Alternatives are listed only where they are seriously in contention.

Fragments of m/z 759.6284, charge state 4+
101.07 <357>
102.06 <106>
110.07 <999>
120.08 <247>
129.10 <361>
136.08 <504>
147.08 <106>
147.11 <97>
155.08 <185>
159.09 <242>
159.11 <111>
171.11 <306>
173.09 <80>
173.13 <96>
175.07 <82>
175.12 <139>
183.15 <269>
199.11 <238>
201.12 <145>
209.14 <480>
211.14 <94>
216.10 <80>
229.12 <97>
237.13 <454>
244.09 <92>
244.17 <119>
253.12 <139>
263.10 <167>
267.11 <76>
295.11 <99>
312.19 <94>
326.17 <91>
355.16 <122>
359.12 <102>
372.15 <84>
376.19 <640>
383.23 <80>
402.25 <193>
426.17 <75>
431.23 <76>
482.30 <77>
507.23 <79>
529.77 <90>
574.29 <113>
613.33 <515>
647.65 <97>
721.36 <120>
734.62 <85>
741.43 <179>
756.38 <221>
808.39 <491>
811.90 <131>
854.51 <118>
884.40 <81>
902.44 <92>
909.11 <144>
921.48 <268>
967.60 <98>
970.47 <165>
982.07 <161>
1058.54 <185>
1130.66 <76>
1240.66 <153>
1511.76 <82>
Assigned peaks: 175.12 y1; 402.25 y3; 574.29 y5; 721.36 y6; 808.39 y7; 921.48 y8; 1058.54 y9; 529.77 y9++; 1511.76 y13; 756.38 y13++; 970.47 y16++; 199.11 b2; 312.19 b3; 884.40 b8; 811.90 y14-NH3++; 171.11 a2; 326.17 internal-PID; 355.16 internal-QPE; 359.12 internal-DQD; 101.07 immonium Q; 102.06 immonium E; 110.07 immonium H; 120.08 immonium F; 136.08 immonium Y
Call: TPIDQDVDIVHYQPEQVHLSFGDNLR
Conf.: probable
Not ruled out: none in contention
Chemical formula: C134H203N37O44
Calculated mass: 3034.4785 Da
Precursor mass error: +2.0 ppm
Share of listed intensity explained: 46%
Bonds covered: 12 of 25
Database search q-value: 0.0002
Protein match: Purple acid phosphatase (Dmel\CG1637, Q9VZ58)
Location: 25-50
Species: Drosophila melanogaster
Measured neutral mass: 3034.484 Da
Specificity: one end was not made by the enzyme

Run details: The sample originates from Drosophila melanogaster. Protein digestion was performed with trypsin. Instrument and fragmentation method: Q Exactive, HCD.